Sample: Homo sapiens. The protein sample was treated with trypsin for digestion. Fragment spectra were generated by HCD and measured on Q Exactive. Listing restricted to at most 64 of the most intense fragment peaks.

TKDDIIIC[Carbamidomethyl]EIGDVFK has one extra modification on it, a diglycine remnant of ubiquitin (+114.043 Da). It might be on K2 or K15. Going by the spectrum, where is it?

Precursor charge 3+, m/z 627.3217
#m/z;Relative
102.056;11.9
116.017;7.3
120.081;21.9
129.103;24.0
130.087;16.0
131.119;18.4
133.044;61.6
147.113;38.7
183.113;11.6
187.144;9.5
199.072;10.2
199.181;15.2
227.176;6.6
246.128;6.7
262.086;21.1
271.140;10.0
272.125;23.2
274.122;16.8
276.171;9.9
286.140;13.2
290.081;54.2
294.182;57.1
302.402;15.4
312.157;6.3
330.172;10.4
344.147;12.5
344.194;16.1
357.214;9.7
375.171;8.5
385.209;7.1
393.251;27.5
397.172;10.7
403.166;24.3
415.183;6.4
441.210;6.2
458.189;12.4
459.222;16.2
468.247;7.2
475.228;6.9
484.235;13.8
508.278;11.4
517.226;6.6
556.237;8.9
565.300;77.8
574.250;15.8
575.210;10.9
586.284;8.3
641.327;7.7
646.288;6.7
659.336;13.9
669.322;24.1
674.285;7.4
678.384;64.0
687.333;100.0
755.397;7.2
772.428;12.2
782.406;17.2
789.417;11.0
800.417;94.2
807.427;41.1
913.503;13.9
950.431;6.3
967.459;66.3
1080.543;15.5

It sits on K2: TK[GG]DDIIIC[Carbamidomethyl]EIGDVFK. Fits K2, not K15: y5 at 565.300, b6 at 800.417 and y8 at 967.459.

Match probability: 99%
Fragment annotation: 102.056: E immonium, 120.081: F immonium, 129.103: y1-H2O, 130.087: y1-NH3, 133.044: C(cam) immonium, 147.113: y1, 199.181: II-CO internal, 227.176: II internal, 246.128: y4-NH3^2, 262.086: C[Carbamidomethyl]E-CO internal, 272.125: GDV internal, 274.122: IC[Carbamidomethyl] internal, 276.171: y2-H2O, 286.140: IGD internal, 290.081: C[Carbamidomethyl]E internal, 294.182: y2, 344.147: DDI internal, 344.194: b2, 385.209: IGDV internal, 393.251: y3, 403.166: IC[Carbamidomethyl]E internal, 415.183: EIGD internal, 441.210: b3-H2O, 459.222: b3, 475.228: y8-H2O^2, 484.235: y8^2, 508.278: y4, 556.237: b4-H2O, 565.300: y5, 574.250: b4, 586.284: K[GG]DDI internal, 659.336: a5, 669.322: b5-H2O, 678.384: y6, 687.333: b5, 782.406: b6-H2O, 789.417: y7-H2O, 800.417: b6, 807.427: y7, 913.503: b7, 950.431: y8-NH3, 967.459: y8, 1080.543: y9